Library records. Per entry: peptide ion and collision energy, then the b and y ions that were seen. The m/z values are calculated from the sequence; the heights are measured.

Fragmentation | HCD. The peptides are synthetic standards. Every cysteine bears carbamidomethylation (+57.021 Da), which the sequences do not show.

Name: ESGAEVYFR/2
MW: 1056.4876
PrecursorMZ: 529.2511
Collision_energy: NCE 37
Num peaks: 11
175.119 44 y1
217.082 6 b2
274.103 6 b3
322.187 34 y2
345.140 5 b4
485.251 95 y3
584.319 100 y4
713.362 80 y5
784.399 16 y6
841.420 55 y7
928.452 14 y8

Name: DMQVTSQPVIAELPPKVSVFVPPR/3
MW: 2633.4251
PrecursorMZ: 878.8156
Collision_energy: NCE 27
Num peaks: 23
175.119 7 y1
247.075 20 b2
369.224 9 y3
375.133 66 b3
474.202 24 b4
575.249 11 b5
611.869 18 y11++
662.281 2 b6
668.411 5 y12++
768.451 2 y14++
801.462 2 y7
824.993 8 y15++
923.053 88 y17++
987.083 14 y18++
1030.599 35 y19++
1081.123 100 y20++
1130.657 32 y21++
1194.686 5 y22++
1222.731 66 y11
1335.815 7 y12
1464.857 5 y13
1535.894 7 y14
1648.979 3 y15

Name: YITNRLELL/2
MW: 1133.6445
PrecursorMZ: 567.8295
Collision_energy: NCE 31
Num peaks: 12
132.102 10 y1
245.186 9 y2
277.155 9 b2
445.740 2 b7++
643.414 2 y5
648.346 5 b5
757.457 6 y6
761.430 3 b6
858.504 100 y7
890.473 34 b7
971.588 11 y8
1003.557 8 b8

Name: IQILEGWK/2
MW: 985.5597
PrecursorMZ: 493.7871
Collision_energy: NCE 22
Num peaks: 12
147.113 3 y1
242.150 64 b2
355.234 10 b3
390.214 6 y3
437.245 9 y7++
468.318 2 b4
519.256 7 y4
597.361 1 b5
632.340 24 y5
745.424 100 y6
840.461 1 b7
873.483 16 y7

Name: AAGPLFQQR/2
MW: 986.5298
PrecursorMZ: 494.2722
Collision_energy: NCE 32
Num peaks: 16
143.081 18 b2
175.119 11 y1
200.103 7 b3
297.156 1 b4
303.178 10 y2
346.198 1 y5++
394.724 49 y6++
410.240 1 b5
423.235 12 y7++
431.236 35 y3
458.754 1 y8++
578.305 100 y4
691.389 51 y5
788.441 24 y6
845.463 39 y7
916.500 4 y8

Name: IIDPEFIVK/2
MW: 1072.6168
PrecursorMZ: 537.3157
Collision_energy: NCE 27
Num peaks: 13
147.113 2 y1
227.175 28 b2
246.181 1 y2
342.202 14 b3
359.265 2 y3
366.718 5 y6++
424.232 3 y7++
506.334 4 y4
635.376 1 y5
715.366 1 b6
732.429 57 y6
847.456 100 y7
960.540 18 y8

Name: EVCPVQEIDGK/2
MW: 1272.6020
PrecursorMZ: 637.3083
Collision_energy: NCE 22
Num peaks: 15
147.113 2 y1
204.134 9 y2
229.118 11 b2
319.161 10 y3
389.149 20 b3
432.245 7 y4
443.237 22 y8++
523.253 83 y9++
561.288 13 y5
572.787 1 y10++
689.346 15 y6
788.415 4 y7
842.371 3 b7
885.468 100 y8
1045.498 23 y9